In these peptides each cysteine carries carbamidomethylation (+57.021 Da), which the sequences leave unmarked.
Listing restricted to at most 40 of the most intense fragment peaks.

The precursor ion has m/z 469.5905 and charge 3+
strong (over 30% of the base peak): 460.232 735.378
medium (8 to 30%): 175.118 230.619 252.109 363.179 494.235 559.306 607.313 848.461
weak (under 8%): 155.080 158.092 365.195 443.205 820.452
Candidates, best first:
- HNIEIAGLVPGMR: 0.99
Formula: C61H103N19O17S; Calculated mass: 1405.7500 Da; Precursor error: -0.2 ppm; Bonds covered: 9 of 12
Ions assigned:
- y1, 175.12
- y3, 363.18
- y4, 460.23
- y4++, 230.62
- y5, 559.31
- b2, 252.11
- b3, 365.20
- b4, 494.24
- b5, 607.31
- b7, 735.38
- b8, 848.46
- y1-NH3, 158.09
- y4-NH3, 443.21
- int(PG), 155.08

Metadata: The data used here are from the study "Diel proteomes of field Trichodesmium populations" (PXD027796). The protein sample was treated with trypsin for digestion. Recorded on Q Exactive HF.